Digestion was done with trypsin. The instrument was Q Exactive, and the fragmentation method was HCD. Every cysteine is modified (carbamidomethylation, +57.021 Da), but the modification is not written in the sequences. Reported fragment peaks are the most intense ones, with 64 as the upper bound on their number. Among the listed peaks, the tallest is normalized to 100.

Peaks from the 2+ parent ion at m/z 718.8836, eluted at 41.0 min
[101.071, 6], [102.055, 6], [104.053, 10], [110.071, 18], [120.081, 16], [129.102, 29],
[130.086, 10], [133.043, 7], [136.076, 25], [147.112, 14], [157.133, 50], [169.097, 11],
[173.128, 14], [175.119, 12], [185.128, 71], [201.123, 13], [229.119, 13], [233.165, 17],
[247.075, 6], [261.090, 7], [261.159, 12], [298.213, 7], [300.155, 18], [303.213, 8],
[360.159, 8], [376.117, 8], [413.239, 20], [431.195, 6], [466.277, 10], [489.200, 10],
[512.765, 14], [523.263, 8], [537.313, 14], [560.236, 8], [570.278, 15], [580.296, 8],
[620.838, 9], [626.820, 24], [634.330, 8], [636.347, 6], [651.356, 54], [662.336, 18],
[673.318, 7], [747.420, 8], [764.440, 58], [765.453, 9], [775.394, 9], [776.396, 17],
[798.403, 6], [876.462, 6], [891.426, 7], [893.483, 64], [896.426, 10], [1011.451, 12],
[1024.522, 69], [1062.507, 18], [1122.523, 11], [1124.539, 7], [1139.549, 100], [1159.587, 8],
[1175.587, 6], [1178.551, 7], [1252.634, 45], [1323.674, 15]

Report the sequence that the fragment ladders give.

The precursor ion at m/z 718.8836 carries charge 2+, so its neutral mass is 1435.753 Da.

Reading from the C-terminal end, the y series starts at water plus a proton (19.018):
y1 147.112: +128.094 = K
y2 303.213: +156.101 = R
y3 466.277: +163.064 = Y
y4 537.313: +71.036 = A
y5 651.356: +114.043 = N
y6 764.440: +113.084 = L/I
y7 893.483: +129.043 = E
y8 1024.522: +131.039 = M
y9 1139.549: +115.027 = D
y10 1252.634: +113.085 = L/I
y11 1323.674: +71.040 = A
Delta mass, final y ion to intact peptide (MH+): 113.09 = L/I

The b ions, taken from the N-terminus, build up from a proton (1.007):
b2 185.128: +184.121 = possibly A + L/I (order not shown)
b3 298.213: +113.085 = L/I
b4 413.239: +115.026 = D
b6 673.318: +260.079 = possibly E + M (order not shown)

The matching peptide is LALDMEINAYRK; 1435.749 Da is its calculated mass. The ladders do not distinguish L from I.

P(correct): 0.99
Interpreted peaks:
- imm(E), 102.055
- imm(M), 104.053
- y1-H2O, 129.102
- y1-NH3, 130.086
- imm(Y), 136.076
- y1, 147.112
- a2, 157.133
- b2, 185.128
- int LD-CO, 201.123
- int LD, 229.119
- int DM, 247.075
- int ME, 261.090
- b3, 298.213
- int ALD, 300.155
- y2, 303.213
- int LDM, 360.159
- int DME, 376.117
- b4, 413.239
- int ALDM, 431.195
- y3, 466.277
- int LDME, 489.200
- y8++, 512.765
- y4, 537.313
- y9++, 570.278
- y10++, 626.820
- y5-NH3, 634.330
- y5, 651.356
- y11++, 662.336
- b6, 673.318
- y6-NH3, 747.420
- y6, 764.440
- y7-NH3, 876.462
- y7, 893.483
- y8, 1024.522
- y9-NH3, 1122.523
- y9, 1139.549
- y10, 1252.634
- y11, 1323.674